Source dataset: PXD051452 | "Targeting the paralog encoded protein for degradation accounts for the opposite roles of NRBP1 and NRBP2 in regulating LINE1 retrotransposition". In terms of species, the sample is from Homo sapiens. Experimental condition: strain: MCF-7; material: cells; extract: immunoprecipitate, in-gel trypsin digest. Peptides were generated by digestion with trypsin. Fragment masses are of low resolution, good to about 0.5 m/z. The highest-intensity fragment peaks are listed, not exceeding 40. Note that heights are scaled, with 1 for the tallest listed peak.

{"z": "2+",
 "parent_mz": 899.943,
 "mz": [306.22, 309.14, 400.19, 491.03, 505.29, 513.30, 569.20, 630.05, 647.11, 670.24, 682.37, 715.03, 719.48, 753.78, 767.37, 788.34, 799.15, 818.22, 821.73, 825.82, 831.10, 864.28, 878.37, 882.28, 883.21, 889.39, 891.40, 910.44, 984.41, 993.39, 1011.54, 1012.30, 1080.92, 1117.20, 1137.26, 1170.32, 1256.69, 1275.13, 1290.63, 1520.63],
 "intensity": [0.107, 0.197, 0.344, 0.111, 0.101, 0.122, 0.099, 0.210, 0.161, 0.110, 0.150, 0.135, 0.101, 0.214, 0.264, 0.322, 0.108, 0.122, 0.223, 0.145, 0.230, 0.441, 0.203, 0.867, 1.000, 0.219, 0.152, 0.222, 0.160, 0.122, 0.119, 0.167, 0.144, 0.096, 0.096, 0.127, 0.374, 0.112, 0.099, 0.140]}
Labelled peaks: b6 = 569.20; b7 = 682.37; y7 = 788.34; y8 = 889.39; b9 = 910.44; y9-H2O = 984.41; b10 = 1011.54; b13 = 1256.69; b15 = 1520.63
Peptide: (+26.02)-LGISGDIDLTSASYTM(+15.99)I
Est. probability: 40%
Next best: none of these (prob. 60%)
Observed mass: 1797.871 Da